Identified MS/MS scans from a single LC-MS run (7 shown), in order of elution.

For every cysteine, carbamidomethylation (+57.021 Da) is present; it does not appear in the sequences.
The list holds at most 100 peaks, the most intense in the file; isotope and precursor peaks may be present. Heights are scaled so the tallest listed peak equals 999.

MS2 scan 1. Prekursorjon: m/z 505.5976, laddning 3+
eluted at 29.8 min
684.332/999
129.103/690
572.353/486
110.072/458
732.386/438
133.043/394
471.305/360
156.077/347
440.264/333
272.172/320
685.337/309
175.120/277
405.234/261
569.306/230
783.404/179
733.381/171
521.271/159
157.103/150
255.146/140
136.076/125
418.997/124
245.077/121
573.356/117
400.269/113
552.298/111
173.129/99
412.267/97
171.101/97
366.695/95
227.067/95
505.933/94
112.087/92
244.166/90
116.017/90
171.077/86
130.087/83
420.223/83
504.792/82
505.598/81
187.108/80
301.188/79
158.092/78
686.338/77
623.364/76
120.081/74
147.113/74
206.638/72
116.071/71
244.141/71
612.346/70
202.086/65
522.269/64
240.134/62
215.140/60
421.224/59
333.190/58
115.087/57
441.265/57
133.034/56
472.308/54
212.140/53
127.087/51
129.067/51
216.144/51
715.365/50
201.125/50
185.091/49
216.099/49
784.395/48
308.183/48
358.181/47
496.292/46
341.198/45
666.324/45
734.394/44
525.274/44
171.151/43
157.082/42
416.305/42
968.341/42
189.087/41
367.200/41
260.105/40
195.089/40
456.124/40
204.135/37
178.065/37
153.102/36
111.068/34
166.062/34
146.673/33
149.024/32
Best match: RSPVEDVCTAKPR
Match confidence: 0.99
Runners-up: none
Mods: only the fixed ones | Formula: C62H107N21O21S | Precursor error: +2.5 ppm | Bonds covered: 11 of 12
Marked peaks:
* 112.087 = imm. R-NH3
* 133.043 = imm. C(cam)
* 158.092 = y1-NH3
* 171.101 = b3++
* 175.120 = y1
* 185.091 = internal SP
* 227.067 = internal ED-H2O
* 244.141 = b2
* 245.077 = internal ED
* 255.146 = y2-NH3
* 260.105 = internal VC
* 272.172 = y2
* 301.188 = internal TAK
* 341.198 = b3
* 358.181 = y6-NH3++
* 366.695 = y6++
* 367.200 = y6++ M+1
* 400.269 = y3
* 412.267 = a4
* 440.264 = b4
* 441.265 = b4 M+1
* 471.305 = y4
* 472.308 = y4 M+1
* 505.598 = p+++
* 505.933 = p+++ M+1
* 569.306 = b5
* 572.353 = y5
* 573.356 = y5 M+1
* 666.324 = b6-H2O
* 684.332 = b6
* 685.337 = b6 M+1
* 686.338 = b6 M+2
* 732.386 = y6
* 783.404 = b7

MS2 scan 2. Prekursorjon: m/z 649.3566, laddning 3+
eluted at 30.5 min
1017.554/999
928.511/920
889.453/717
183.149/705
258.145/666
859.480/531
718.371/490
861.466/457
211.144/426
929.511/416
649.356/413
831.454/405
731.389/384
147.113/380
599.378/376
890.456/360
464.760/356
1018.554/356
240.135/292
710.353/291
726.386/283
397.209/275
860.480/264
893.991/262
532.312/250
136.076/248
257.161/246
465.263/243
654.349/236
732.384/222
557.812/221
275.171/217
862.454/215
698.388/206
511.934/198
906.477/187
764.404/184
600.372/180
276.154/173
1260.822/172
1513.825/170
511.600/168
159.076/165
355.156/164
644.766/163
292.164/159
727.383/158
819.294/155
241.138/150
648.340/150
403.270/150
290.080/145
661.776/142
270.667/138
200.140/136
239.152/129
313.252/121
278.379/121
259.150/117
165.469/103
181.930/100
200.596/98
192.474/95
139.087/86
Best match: GTPSRNLYKPLADEKQK isolated at M+1
Match confidence: 0.99
Runners-up: none
Mods: none | Formula: C85H141N25O27 | Bonds covered: 10 of 16
Marked peaks:
* 136.076 = imm. Y
* 147.113 = y1
* 159.076 = b2
* 183.149 = internal PL-CO
* 211.144 = internal PL
* 257.161 = y2-H2O
* 258.145 = y2-NH3
* 259.150 = y2-NH3 M+1
* 275.171 = y2
* 292.164 = internal YK
* 397.209 = internal PLAD
* 403.270 = y3
* 464.760 = y8++
* 465.263 = y8++ M+1
* 532.312 = y4
* 557.812 = b10++
* 654.349 = internal PLADEK
* 718.371 = y6
* 726.386 = b7
* 727.383 = b7 M+1
* 831.454 = y7
* 889.453 = b8
* 890.456 = b8 M+1
* 893.991 = y15++
* 928.511 = y8
* 929.511 = y8 M+1
* 1017.554 = b9
* 1018.554 = b9 M+1

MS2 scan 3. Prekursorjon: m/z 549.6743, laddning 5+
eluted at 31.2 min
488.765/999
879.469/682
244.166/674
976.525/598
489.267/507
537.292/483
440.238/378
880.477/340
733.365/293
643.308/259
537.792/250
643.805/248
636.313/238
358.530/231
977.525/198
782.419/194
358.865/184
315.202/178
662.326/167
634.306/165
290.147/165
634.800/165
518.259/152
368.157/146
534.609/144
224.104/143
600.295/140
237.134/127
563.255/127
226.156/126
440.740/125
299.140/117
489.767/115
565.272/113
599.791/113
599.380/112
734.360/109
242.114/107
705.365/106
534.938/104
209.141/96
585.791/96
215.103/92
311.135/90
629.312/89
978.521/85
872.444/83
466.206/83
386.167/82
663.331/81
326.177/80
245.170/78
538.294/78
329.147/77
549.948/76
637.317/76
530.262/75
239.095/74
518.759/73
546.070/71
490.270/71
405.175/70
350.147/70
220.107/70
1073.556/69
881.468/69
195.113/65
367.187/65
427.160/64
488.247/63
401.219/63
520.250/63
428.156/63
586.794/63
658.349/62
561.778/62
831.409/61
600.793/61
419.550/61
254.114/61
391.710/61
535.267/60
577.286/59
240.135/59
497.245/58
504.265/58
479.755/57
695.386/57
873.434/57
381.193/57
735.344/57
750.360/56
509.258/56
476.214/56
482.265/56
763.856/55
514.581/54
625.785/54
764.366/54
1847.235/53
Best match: VDKKNEGTYYSPSGSGPPPSGSHVAPK isolated at M+1
Match confidence: 0.99
Runners-up: none
Mods: none | Formula: C120H183N33O41 | Bonds covered: 14 of 26
Marked peaks:
* 195.113 = internal PP
* 209.141 = internal HV-CO
* 215.103 = b2
* 224.104 = internal PSG-H2O
* 226.156 = y2-H2O
* 237.134 = internal HV
* 242.114 = internal PSG
* 244.166 = y2
* 245.170 = y2 M+1
* 315.202 = y3
* 326.177 = y10+++
* 329.147 = internal SPSG
* 358.530 = y11+++
* 358.865 = y11+++ M+1
* 386.167 = internal PSGSG
* 391.710 = y8++
* 440.238 = y9++
* 440.740 = y9++ M+1
* 466.206 = internal PSGSH
* 479.755 = y10-H2O++
* 488.765 = y10++
* 489.267 = y10++ M+1
* 489.767 = y10++ M+2
* 490.270 = y10++ M+3
* 509.258 = b9-H2O++
* 518.259 = b9++
* 518.759 = b9++ M+1
* 537.292 = y11++
* 537.792 = y11++ M+1
* 538.294 = y11++ M+2
* 546.070 = p-NH3^5
* 563.255 = internal PPSGSH
* 565.272 = internal PSGSHV
* 599.791 = b10++
* 600.295 = b10++ M+1
* 600.793 = b10++ M+2
* 629.312 = y14-NH3++
* 634.306 = b11-H2O++
* 634.800 = b11-NH3++
* 643.308 = b11++
* 643.805 = b11++ M+1
* 695.386 = y7
* 735.344 = b13++
* 763.856 = b14++
* 782.419 = y8
* 872.444 = b8
* 879.469 = y9
* 880.477 = y9 M+1
* 976.525 = y10
* 977.525 = y10 M+1
* 978.521 = y10 M+2
* 1073.556 = y11

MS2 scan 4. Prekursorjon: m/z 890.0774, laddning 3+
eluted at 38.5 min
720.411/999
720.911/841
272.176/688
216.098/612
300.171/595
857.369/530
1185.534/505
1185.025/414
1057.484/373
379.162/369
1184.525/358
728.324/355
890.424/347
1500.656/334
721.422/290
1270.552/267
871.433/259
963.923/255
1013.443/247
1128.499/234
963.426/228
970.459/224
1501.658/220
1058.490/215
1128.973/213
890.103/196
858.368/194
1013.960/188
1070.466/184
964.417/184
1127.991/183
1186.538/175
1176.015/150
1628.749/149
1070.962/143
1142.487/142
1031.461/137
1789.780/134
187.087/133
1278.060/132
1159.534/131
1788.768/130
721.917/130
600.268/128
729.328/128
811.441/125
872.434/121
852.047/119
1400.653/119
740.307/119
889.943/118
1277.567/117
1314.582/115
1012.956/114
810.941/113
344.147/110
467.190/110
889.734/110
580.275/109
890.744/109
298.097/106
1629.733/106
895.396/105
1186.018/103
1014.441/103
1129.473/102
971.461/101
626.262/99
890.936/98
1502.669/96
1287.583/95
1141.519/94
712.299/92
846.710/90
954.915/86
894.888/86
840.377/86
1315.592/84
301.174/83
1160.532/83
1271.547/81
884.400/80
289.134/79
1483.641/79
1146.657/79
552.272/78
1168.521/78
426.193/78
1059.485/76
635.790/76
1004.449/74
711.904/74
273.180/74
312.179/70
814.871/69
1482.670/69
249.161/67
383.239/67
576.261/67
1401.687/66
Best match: IWLDDVHCKGEEQSLEQCQHR isolated at M+1
Match confidence: 0.99
Runners-up: none
Mods: only the fixed ones | Formula: C111H171N35O38S2 | Bonds covered: 17 of 20
Marked peaks:
* 216.098 = internal QS
* 272.176 = a2
* 273.180 = a2 M+1
* 289.134 = internal CK
* 298.097 = internal HC
* 300.171 = b2
* 301.174 = b2 M+1
* 312.179 = y2
* 344.147 = internal LDD
* 426.193 = internal HCK
* 467.190 = internal DDVH
* 600.268 = y4
* 728.324 = y5
* 729.328 = y5 M+1
* 814.871 = y13++
* 840.377 = b14-H2O++
* 852.047 = y20+++
* 857.369 = y6
* 858.368 = y6 M+1
* 894.888 = y14++
* 895.396 = y14++ M+1
* 954.915 = y15-NH3++
* 963.426 = y15++
* 963.923 = y15++ M+1
* 964.417 = y15++ M+2
* 970.459 = y7
* 971.461 = y7 M+1
* 1004.449 = y16-NH3++
* 1012.956 = y16++
* 1057.484 = y8
* 1058.490 = y8 M+1
* 1059.485 = y8 M+2
* 1070.466 = y17++
* 1070.962 = y17++ M+1
* 1127.991 = y18++
* 1128.499 = y18++ M+1
* 1168.521 = y9-NH3
* 1176.015 = y19-NH3++
* 1184.525 = y19++
* 1185.025 = y19++ M+1
* 1185.534 = y19++ M+2
* 1277.567 = y20++
* 1278.060 = y20++ M+1
* 1314.582 = y10
* 1315.592 = y10 M+1
* 1482.670 = b12
* 1483.641 = y12-NH3
* 1500.656 = y12
* 1501.658 = y12 M+1
* 1502.669 = y12 M+2
* 1628.749 = y13
* 1788.768 = y14
* 1789.780 = y14 M+1

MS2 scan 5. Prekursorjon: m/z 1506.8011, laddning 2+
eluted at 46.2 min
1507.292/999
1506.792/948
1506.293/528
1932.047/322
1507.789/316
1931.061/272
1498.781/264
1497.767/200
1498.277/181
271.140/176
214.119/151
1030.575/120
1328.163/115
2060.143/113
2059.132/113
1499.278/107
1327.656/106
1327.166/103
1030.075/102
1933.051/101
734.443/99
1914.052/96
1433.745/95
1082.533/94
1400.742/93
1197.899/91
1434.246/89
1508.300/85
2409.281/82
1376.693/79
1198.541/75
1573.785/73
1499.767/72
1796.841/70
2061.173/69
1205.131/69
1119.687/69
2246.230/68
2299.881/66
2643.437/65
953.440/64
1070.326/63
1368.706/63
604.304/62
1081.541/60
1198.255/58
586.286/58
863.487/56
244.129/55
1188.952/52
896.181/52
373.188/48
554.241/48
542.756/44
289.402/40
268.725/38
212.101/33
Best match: NVGVSFYADKPEVTQEQKKEFLDVIK isolated at M+1
Match confidence: 0.90
Runners-up: none
Mods: none | Formula: C137H215N33O43 | Bonds covered: 10 of 25
Marked peaks:
* 214.119 = b2
* 244.129 = internal DK
* 271.140 = b3
* 604.304 = b6
* 734.443 = y6
* 863.487 = y7
* 953.440 = b9
* 1030.075 = y17++
* 1030.575 = y17++ M+1
* 1081.541 = b10
* 1119.687 = y9
* 1327.166 = b23++
* 1327.656 = b23++ M+1
* 1328.163 = b23++ M+2
* 1376.693 = b24++
* 1497.767 = p-NH3++
* 1498.277 = p-NH3++ M+1
* 1498.781 = p-NH3++ M+2
* 1499.278 = p-NH3++ M+3
* 1506.293 = p++
* 1506.792 = p++ M+1
* 1507.292 = p++ M+2
* 1507.789 = p++ M+3
* 1914.052 = y16-NH3
* 1931.061 = y16
* 2059.132 = y17
* 2060.143 = y17 M+1

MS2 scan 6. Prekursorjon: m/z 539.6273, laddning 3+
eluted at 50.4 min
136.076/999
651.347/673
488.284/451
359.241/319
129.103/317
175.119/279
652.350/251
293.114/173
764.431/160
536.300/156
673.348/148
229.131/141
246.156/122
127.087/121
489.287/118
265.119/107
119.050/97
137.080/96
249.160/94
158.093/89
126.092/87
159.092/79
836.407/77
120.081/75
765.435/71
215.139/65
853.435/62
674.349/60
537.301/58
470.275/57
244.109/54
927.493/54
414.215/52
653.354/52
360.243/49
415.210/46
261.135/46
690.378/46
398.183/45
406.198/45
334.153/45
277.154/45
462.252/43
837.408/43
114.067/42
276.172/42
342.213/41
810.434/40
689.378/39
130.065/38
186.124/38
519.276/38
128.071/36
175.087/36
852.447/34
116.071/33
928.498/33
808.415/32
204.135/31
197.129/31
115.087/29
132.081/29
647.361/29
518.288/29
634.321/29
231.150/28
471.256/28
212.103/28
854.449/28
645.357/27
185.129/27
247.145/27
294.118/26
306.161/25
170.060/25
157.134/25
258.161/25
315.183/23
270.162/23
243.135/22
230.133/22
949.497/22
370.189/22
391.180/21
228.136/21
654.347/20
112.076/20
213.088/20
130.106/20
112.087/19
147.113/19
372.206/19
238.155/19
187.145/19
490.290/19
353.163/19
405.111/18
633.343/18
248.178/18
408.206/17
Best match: KFWGK[Carbamyl]YLYEIAR
Match confidence: 0.90
Runners-up: none
Mods: carbamylation on K5 | Formula: C79H113N19O18 | Precursor error: +5.5 ppm | Bonds covered: 10 of 11
Marked peaks:
* 112.087 = imm. R-NH3
* 120.081 = imm. F
* 136.076 = imm. Y
* 137.080 = imm. Y M+1
* 157.134 = internal IA-CO
* 158.093 = y1-NH3
* 159.092 = imm. W
* 175.119 = y1
* 185.129 = internal IA
* 215.139 = internal EI-CO
* 229.131 = y2-NH3
* 230.133 = y2-NH3 M+1
* 243.135 = internal EI
* 244.109 = internal WG
* 246.156 = y2
* 248.178 = a2
* 249.160 = internal YL-CO
* 258.161 = b2-H2O
* 265.119 = internal YE-CO
* 276.172 = b2
* 277.154 = internal YL
* 293.114 = internal YE
* 294.118 = internal YE M+1
* 306.161 = internal FW-CO
* 334.153 = internal FW
* 342.213 = y3-NH3
* 359.241 = y3
* 360.243 = y3 M+1
* 391.180 = internal FWG
* 406.198 = internal LYE
* 415.210 = internal WGK[Carbamyl]
* 462.252 = b3
* 470.275 = y4-H2O
* 471.256 = y4-NH3
* 488.284 = y4
* 489.287 = y4 M+1
* 490.290 = y4 M+2
* 519.276 = b4
* 633.343 = y5-H2O
* 634.321 = y5-NH3
* 651.347 = y5
* 652.350 = y5 M+1
* 653.354 = y5 M+2
* 673.348 = b5-NH3
* 674.349 = b5-NH3 M+1
* 690.378 = b5
* 764.431 = y6
* 765.435 = y6 M+1
* 836.407 = b6-NH3
* 837.408 = b6-NH3 M+1
* 853.435 = b6
* 927.493 = y7
* 928.498 = y7 M+1
* 949.497 = b7-NH3

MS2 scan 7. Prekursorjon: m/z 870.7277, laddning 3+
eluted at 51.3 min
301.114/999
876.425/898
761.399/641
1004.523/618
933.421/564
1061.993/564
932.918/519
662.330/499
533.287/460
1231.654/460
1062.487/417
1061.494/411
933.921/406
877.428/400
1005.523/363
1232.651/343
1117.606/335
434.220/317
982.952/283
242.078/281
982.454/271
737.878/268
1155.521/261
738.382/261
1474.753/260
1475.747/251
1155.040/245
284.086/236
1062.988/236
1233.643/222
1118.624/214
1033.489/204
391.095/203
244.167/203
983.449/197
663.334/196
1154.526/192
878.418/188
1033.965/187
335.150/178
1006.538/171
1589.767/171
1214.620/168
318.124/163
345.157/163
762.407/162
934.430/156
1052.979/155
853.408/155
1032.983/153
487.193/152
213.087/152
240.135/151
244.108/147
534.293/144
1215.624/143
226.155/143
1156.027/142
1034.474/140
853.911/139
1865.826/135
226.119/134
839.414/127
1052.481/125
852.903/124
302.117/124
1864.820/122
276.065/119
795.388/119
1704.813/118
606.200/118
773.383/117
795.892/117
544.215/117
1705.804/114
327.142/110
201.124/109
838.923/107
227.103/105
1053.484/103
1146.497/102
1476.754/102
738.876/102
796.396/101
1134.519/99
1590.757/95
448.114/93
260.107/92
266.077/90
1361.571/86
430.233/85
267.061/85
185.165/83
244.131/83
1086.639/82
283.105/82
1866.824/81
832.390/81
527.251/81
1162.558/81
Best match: NGEWGTVCDDGWNLKDVEVVCR isolated at M+2
Match confidence: 0.99
Runners-up: none
Mods: only the fixed ones | Formula: C110H166N32O38S2 | Bonds covered: 17 of 21
Marked peaks:
* 201.124 = internal TV
* 244.108 = internal WG
* 244.131 = internal KD
* 260.107 = internal VC
* 276.065 = internal CD
* 283.105 = b3-H2O
* 284.086 = b3-NH3
* 301.114 = b3
* 302.117 = b3 M+1
* 318.124 = y2-NH3
* 335.150 = y2
* 345.157 = internal WGT
* 391.095 = internal CDD
* 434.220 = y3
* 448.114 = internal CDDG
* 487.193 = b4
* 533.287 = y4
* 534.293 = y4 M+1
* 544.215 = b5
* 662.330 = y5
* 663.334 = y5 M+1
* 737.878 = y12++
* 738.382 = y12++ M+1
* 761.399 = y6
* 762.407 = y6 M+1
* 795.388 = y13++
* 795.892 = y13++ M+1
* 796.396 = y13++ M+2
* 852.903 = y14++
* 853.408 = y14++ M+1
* 853.911 = y14++ M+2
* 876.425 = y7
* 877.428 = y7 M+1
* 932.918 = y15++
* 933.421 = y15++ M+1
* 933.921 = y15++ M+2
* 934.430 = y15++ M+3
* 982.454 = y16++
* 982.952 = y16++ M+1
* 983.449 = y16++ M+2
* 1004.523 = y8
* 1005.523 = y8 M+1
* 1032.983 = y17++
* 1033.489 = y17++ M+1
* 1052.481 = y18-H2O++
* 1052.979 = y18-H2O++ M+1
* 1053.484 = y18-H2O++ M+2
* 1061.494 = y18++
* 1061.993 = y18++ M+1
* 1062.487 = y18++ M+2
* 1062.988 = y18++ M+3
* 1117.606 = y9
* 1154.526 = y19++
* 1214.620 = y10-NH3
* 1215.624 = y10-NH3 M+1
* 1231.654 = y10
* 1232.651 = y10 M+1
* 1474.753 = y12
* 1475.747 = y12 M+1
* 1476.754 = y12 M+2
* 1589.767 = y13
* 1590.757 = y13 M+1
* 1704.813 = y14
* 1705.804 = y14 M+1
* 1864.820 = y15
* 1865.826 = y15 M+1
* 1866.824 = y15 M+2

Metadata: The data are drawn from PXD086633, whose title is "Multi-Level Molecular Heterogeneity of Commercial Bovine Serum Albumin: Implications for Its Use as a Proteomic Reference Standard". The biological source of the sample is Bos taurus. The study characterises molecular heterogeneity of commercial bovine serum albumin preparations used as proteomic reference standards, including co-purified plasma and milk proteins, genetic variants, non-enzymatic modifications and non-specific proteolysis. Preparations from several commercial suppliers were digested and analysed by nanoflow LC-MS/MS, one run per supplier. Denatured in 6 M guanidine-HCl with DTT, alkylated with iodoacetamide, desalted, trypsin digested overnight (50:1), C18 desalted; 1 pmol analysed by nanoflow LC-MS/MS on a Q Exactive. Recorded for this sample: material: commercial serum albumin preparation; commercial source: VWR; extract: reduced, carbamidomethylated, trypsin digest. Cleaved with trypsin. The fragmentation method was HCD, and the measurements were made on Q Exactive.